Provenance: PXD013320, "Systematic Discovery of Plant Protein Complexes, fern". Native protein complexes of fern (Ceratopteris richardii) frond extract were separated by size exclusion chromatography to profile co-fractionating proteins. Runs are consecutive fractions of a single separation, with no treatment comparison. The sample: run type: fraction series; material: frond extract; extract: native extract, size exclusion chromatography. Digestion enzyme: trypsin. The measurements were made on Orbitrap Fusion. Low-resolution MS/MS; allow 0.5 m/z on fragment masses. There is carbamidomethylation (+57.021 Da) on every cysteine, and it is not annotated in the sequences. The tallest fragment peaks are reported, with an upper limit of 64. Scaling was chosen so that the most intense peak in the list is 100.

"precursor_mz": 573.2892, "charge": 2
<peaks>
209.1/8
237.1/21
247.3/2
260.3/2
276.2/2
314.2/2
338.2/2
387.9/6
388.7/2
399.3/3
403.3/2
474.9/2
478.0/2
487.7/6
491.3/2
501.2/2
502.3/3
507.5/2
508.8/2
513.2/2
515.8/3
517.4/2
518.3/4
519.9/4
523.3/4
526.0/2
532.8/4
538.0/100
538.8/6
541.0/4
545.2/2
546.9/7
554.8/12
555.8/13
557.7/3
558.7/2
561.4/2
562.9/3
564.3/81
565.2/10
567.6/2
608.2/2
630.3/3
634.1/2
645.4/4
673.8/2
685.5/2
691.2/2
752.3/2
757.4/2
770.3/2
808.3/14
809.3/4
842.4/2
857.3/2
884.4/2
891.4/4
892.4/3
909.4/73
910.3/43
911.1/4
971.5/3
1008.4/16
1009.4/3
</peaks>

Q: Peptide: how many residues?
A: Length: 9 residues.

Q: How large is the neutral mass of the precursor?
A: Multiplying (m/z − 1.00728) by 2 gives a neutral mass of 1144.564 Da.

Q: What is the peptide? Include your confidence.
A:
1. HVTYQNVER: 99%

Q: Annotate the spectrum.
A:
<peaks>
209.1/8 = a2
237.1/21 = b2
247.3/2 = n/a
260.3/2 = n/a
276.2/2 = n/a
314.2/2 = n/a
338.2/2 = b3
387.9/6 = n/a
388.7/2 = n/a
399.3/3 = n/a
403.3/2 = y3
474.9/2 = n/a
478.0/2 = n/a
487.7/6 = n/a
491.3/2 = n/a
501.2/2 = b4
502.3/3 = n/a
507.5/2 = n/a
508.8/2 = n/a
513.2/2 = n/a
515.8/3 = n/a
517.4/2 = n/a
518.3/4 = n/a
519.9/4 = n/a
523.3/4 = n/a
526.0/2 = n/a
532.8/4 = n/a
538.0/100 = n/a
538.8/6 = n/a
541.0/4 = n/a
545.2/2 = n/a
546.9/7 = n/a
554.8/12 = n/a
555.8/13 = n/a
557.7/3 = n/a
558.7/2 = n/a
561.4/2 = n/a
562.9/3 = n/a
564.3/81 = precursor-18^2
565.2/10 = n/a
567.6/2 = n/a
608.2/2 = n/a
630.3/3 = n/a
634.1/2 = n/a
645.4/4 = y5
673.8/2 = n/a
685.5/2 = n/a
691.2/2 = n/a
752.3/2 = n/a
757.4/2 = n/a
770.3/2 = n/a
808.3/14 = y6
809.3/4 = y6 iso1
842.4/2 = b7
857.3/2 = n/a
884.4/2 = n/a
891.4/4 = y7-18
892.4/3 = n/a
909.4/73 = y7
910.3/43 = y7 iso1
911.1/4 = n/a
971.5/3 = b8
1008.4/16 = y8
1009.4/3 = y8 iso1
</peaks>

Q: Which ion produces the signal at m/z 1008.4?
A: m/z 1008.4 represents y8, namely the last 8 residues (VTYQNVER), charge 1+.

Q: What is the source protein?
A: Uncharacterized protein (KP509_34G031100, A0A8T2QJV1), residues 97 to 105 (other genes whose proteins hold it: 1).

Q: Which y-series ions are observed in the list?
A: y3, y5, y6, y7 and y8.